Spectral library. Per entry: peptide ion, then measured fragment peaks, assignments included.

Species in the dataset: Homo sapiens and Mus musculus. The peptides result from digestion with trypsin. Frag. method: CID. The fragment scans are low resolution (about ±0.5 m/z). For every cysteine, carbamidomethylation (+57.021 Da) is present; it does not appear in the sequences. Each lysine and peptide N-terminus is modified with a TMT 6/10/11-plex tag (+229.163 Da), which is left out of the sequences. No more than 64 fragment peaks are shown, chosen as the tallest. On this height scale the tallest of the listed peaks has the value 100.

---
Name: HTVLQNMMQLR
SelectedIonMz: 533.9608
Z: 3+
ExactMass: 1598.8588
productMz: [284.50, 340.86, 376.15, 377.12, 404.69, 405.31, 416.19, 441.93, 446.61, 447.23, 448.24, 451.89, 460.29, 461.17, 461.95, 477.06, 477.71, 485.35, 490.02, 493.16, 497.06, 498.57, 502.80, 508.67, 509.56, 512.54, 513.32, 515.94, 517.18, 518.11, 519.72, 522.12, 522.95, 523.77, 524.60, 525.43, 526.96, 528.12, 547.27, 548.30, 555.87, 567.39, 568.51, 576.22, 577.52, 611.99, 613.06, 617.06, 647.22, 648.33, 656.56, 660.95, 677.38, 678.25, 679.19, 680.28, 681.29, 713.85, 718.20, 792.28, 793.16, 794.04, 882.40, 921.46]
int: [2.6, 3.1, 36.6, 6.0, 10.1, 4.0, 4.2, 6.5, 1.8, 17.1, 5.2, 3.2, 2.7, 2.3, 17.0, 10.1, 12.8, 11.7, 3.2, 3.2, 1.7, 2.5, 2.1, 4.1, 1.8, 23.8, 38.3, 2.3, 8.3, 10.2, 4.4, 4.2, 5.6, 3.4, 2.3, 16.1, 6.8, 48.5, 9.9, 3.1, 2.9, 9.9, 2.1, 14.4, 69.0, 2.0, 100.0, 1.9, 8.7, 2.3, 2.3, 1.9, 1.9, 2.5, 3.7, 5.8, 1.9, 2.0, 2.5, 6.3, 2.5, 3.5, 2.0, 2.3]
ann: [null, null, null, null, "b5 2+", null, "y3", null, null, null, null, null, null, null, "b6 2+", null, null, null, null, null, null, null, null, null, null, null, null, null, "y8 2+", null, null, null, null, null, null, null, null, "parent-H2O 3+", "y4", "y4 iso1", null, null, null, null, null, null, null, null, null, null, null, null, null, "y5", null, "b4", "b4 iso1", null, null, "y6", "y6 iso1", null, null, null]
Match probability: 0.99

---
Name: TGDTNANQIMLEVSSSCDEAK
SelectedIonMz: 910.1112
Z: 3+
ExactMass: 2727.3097
productMz: [376.16, 377.20, 447.18, 637.96, 639.02, 691.22, 694.57, 695.62, 759.07, 759.75, 808.68, 809.41, 834.74, 842.51, 844.08, 851.40, 852.72, 854.44, 860.39, 865.29, 867.73, 875.97, 877.91, 879.47, 886.42, 887.68, 889.28, 892.86, 896.81, 897.64, 898.38, 901.54, 904.36, 921.97, 930.41, 938.24, 939.47, 965.03, 1007.33, 1025.20, 1026.29, 1058.60, 1077.50, 1088.78, 1094.43, 1098.88, 1112.31, 1113.41, 1114.13, 1133.10, 1141.24, 1141.92, 1142.78, 1144.24, 1145.32, 1146.08, 1177.14, 1177.80, 1275.34, 1276.37, 1388.32, 1389.09, 1518.14, 1616.29]
int: [33.3, 10.5, 20.8, 11.3, 9.2, 16.3, 8.8, 27.2, 31.1, 36.1, 41.3, 58.4, 11.1, 13.0, 15.5, 21.0, 100.0, 9.1, 26.6, 9.3, 9.9, 13.9, 11.6, 9.0, 15.3, 35.1, 28.1, 56.0, 17.1, 8.7, 59.0, 11.5, 11.7, 11.5, 21.9, 22.4, 16.7, 20.7, 15.6, 18.0, 24.7, 8.0, 10.6, 8.4, 7.8, 12.6, 39.9, 17.6, 10.6, 11.4, 7.9, 16.7, 8.2, 22.8, 26.0, 9.9, 13.6, 46.9, 10.2, 12.5, 19.0, 15.7, 12.9, 9.2]
ann: ["y1", "y1 iso1", "y2", null, null, "y4", "b11 2+", null, null, "b12 2+", null, "b13 2+", null, null, null, "y5", "b14 2+", null, null, null, null, null, null, null, null, null, null, null, null, null, null, null, null, null, "b16-H2O 2+", "y6", null, null, "y7-H2O", "y7", null, null, null, null, "y8-H2O", null, "y8", null, null, null, "b19 2+", null, null, "b9", null, null, "b20 2+", null, "b10", null, null, null, null, null]
Match probability: 0.99

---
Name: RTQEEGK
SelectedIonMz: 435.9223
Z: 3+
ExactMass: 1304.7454
productMz: [131.23, 193.78, 217.25, 230.09, 231.16, 240.99, 244.14, 272.50, 278.05, 285.58, 290.37, 299.50, 308.07, 313.14, 324.06, 346.45, 351.79, 358.59, 369.10, 370.31, 372.02, 372.69, 376.15, 381.52, 390.03, 391.15, 392.36, 403.41, 415.01, 415.97, 418.03, 421.14, 422.44, 423.40, 426.31, 427.04, 429.96, 433.22, 452.20, 453.47, 465.88, 470.08, 471.21, 474.71, 487.24, 516.78, 538.87, 544.21, 554.23, 562.16, 563.32, 565.79, 566.52, 567.36, 574.71, 576.08, 588.64, 589.40, 598.25, 627.02, 673.29, 691.29, 727.33, 728.27]
int: [2.4, 2.8, 2.5, 19.9, 3.3, 5.8, 2.9, 2.3, 4.8, 2.2, 2.5, 3.3, 4.2, 2.0, 3.2, 3.0, 2.7, 18.9, 3.4, 2.3, 2.0, 15.9, 10.8, 3.3, 3.1, 2.7, 2.0, 3.7, 3.2, 2.3, 18.5, 23.6, 3.4, 17.7, 3.7, 5.5, 22.2, 7.1, 5.2, 2.8, 3.3, 5.7, 2.3, 21.9, 3.5, 2.0, 10.4, 7.0, 2.4, 24.5, 5.5, 10.2, 4.5, 6.6, 100.0, 89.1, 2.1, 5.7, 11.9, 2.2, 2.1, 6.5, 8.5, 2.0]
ann: [null, null, null, null, null, null, null, null, null, null, null, null, null, null, null, null, null, null, null, null, null, "b4 2+", "y1", null, null, null, null, null, null, null, null, null, null, null, null, null, "parent-H2O 3+", "y2", null, null, null, null, null, null, "b2", null, null, null, null, "y3", "y3 iso1", null, null, null, null, null, null, null, "b3-NH3", null, null, "y4", "b4-NH3", "b4-NH3 iso1"]
Match probability: 0.99